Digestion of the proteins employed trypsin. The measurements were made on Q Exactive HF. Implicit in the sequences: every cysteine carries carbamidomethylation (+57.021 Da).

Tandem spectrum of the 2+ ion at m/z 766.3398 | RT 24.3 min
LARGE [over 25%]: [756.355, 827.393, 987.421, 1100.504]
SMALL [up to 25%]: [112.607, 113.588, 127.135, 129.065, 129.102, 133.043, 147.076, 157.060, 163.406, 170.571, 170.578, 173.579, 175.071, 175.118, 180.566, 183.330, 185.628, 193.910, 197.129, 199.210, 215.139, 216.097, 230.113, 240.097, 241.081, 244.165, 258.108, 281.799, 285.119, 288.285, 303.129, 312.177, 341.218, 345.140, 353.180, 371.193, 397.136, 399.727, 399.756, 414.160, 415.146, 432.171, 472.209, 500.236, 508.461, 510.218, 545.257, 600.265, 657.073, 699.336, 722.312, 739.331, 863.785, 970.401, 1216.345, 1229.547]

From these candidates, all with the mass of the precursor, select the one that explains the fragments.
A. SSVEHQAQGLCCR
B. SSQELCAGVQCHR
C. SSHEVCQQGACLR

Select B (SSQELCAGVQCHR). b and y ions that find a matching peak: 3 for A, 14 for B and 2 for C.

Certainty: secure, 99%
Identified fragments: int. AG 129.07; imm C(cam) 133.04; a2 147.08; b2-H2O 157.06; b2 175.07; y1 175.12; int. SQ 216.10; int. QE-CO 230.11; int. QE-H2O 240.10; int. QE 258.11; b3-H2O 285.12; b3 303.13; y2 312.18; int. SQE 345.14; int. QEL-H2O 353.18; int. QEL 371.19; b4-H2O 414.16; b4-NH3 415.15; b4 432.17; y3 472.21; b5 545.26; y4 600.27; y5 699.34; y6-NH3 739.33; y6 756.36; y7 827.39; y8-NH3 970.40; y8 987.42; y9 1100.50; y10 1229.55